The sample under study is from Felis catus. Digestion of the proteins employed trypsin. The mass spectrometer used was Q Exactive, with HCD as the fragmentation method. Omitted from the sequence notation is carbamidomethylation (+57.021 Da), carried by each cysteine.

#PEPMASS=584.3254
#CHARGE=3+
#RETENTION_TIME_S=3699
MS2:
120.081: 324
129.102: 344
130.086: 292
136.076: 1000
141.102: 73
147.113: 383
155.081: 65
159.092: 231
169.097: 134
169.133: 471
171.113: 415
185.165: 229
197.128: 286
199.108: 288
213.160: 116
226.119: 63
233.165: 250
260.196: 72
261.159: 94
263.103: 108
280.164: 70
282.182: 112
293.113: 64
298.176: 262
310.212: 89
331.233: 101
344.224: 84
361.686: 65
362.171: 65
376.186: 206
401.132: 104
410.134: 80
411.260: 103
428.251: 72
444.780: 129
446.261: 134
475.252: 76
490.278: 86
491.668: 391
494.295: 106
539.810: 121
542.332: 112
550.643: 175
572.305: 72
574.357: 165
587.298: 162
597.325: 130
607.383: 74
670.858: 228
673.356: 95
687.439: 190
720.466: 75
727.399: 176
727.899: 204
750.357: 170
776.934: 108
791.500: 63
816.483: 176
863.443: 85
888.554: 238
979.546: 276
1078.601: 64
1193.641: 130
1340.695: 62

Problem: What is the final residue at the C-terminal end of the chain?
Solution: Lysine, i.e. K.

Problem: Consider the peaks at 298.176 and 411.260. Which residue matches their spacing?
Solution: Delta = 113.084; match: leucine or isoleucine (L/I) (residue mass 113.084).

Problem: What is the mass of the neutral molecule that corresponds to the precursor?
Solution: Neutral mass = 3 × (m/z − 1.00728) = 1749.954 Da.

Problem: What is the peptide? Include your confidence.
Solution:
1) TPVLFDVYEIKDAIK (prob. 99%)

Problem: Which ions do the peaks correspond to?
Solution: 120.08 Imm-F, 129.10 y1-H2O, 130.09 y1-NH3, 136.08 Imm-Y, 147.11 y1, 169.13 int(PV-CO), 171.11 a2, 185.17 int(VL-CO), 197.13 int(PV), 199.11 b2, 213.16 int(VL), 233.17 int(LF-CO), 260.20 y2, 261.16 int(LF), 263.10 int(FD), 280.16 b3-H2O, 293.11 int(YE), 298.18 b3, 310.21 int(PVL), 331.23 y3, 344.22 y6(2+), 362.17 int(FDV), 376.19 int(LFD), 411.26 b4, 428.25 y4-H2O, 446.26 y4, 475.25 int(VLFD), 490.28 y8(2+), 539.81 y9(2+), 550.64 y14(3+), 572.31 int(PVLFD), 574.36 y5, 597.33 y10(2+), 670.86 y11(2+), 673.36 b6, 687.44 y6, 727.40 y12(2+), 727.90 y12(2+) iso1, 776.93 y13(2+), 816.48 y7, 979.55 y8, 1193.64 y10